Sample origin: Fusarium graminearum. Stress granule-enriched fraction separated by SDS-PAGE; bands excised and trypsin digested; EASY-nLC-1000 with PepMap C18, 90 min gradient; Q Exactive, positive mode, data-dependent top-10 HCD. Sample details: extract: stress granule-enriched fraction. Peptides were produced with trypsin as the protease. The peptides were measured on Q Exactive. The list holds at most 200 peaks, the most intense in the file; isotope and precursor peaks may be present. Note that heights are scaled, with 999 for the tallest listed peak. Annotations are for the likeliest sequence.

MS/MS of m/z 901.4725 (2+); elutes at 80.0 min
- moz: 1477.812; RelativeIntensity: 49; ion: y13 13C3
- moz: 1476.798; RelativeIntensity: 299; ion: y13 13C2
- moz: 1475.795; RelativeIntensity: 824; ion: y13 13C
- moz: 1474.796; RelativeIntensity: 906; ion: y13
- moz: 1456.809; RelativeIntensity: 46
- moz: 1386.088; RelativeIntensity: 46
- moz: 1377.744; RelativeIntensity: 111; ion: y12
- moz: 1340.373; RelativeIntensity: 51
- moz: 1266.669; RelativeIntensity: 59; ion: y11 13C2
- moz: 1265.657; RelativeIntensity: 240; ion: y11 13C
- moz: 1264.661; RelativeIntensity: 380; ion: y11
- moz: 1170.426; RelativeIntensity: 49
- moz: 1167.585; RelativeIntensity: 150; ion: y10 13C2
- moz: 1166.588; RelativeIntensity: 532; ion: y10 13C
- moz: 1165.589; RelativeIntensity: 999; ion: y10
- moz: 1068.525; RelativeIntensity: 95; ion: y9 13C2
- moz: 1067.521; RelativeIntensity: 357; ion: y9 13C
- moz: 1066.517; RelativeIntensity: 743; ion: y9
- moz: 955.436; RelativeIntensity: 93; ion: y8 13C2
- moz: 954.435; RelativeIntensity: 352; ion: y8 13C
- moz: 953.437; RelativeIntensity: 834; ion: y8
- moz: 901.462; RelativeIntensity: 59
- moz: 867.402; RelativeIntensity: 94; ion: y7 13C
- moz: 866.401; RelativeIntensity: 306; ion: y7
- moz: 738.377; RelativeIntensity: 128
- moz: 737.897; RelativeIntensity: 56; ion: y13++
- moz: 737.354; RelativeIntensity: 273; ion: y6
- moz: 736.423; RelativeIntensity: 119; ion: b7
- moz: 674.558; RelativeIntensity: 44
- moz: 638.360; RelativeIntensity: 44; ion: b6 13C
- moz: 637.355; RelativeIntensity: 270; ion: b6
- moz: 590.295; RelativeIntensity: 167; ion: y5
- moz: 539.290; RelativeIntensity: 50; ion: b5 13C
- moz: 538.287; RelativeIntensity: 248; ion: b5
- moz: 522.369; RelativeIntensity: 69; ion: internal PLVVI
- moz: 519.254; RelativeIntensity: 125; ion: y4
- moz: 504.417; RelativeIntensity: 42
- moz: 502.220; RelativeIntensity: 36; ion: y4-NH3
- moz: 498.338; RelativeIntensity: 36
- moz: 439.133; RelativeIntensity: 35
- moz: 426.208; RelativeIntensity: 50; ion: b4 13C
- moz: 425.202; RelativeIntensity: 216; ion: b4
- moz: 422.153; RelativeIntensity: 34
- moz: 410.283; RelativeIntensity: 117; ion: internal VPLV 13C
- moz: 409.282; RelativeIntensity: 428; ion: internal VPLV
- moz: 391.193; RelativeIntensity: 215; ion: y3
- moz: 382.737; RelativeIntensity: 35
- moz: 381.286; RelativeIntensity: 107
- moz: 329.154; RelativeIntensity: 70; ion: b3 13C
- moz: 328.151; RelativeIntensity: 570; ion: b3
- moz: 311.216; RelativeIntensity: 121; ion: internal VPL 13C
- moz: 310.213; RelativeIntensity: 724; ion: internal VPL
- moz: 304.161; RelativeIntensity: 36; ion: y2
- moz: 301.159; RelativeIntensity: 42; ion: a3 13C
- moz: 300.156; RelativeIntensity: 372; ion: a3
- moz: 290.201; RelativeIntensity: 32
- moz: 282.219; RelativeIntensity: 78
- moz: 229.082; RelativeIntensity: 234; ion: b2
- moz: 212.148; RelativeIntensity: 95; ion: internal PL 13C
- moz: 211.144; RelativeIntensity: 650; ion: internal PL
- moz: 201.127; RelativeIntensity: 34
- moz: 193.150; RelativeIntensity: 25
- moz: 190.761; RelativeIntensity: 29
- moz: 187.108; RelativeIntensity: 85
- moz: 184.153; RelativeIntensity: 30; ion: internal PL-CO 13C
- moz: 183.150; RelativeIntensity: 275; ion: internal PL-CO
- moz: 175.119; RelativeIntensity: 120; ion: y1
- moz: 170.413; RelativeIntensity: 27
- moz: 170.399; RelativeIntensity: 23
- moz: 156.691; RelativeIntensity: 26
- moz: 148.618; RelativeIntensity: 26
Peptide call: [Acetyl]-ADVPLVVISEFAQSER (99%)
Chemical formula: C80H128N20O27 | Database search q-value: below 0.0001 | From protein: CAP-Gly domain-containing protein (FUG_LOCUS431676, A0A2H3G1T7) | Residues: 2-17 | Taxon: Gibberella zeae | Measured neutral mass: 1800.930 Da | Residues whose order the peaks leave open: A1-D2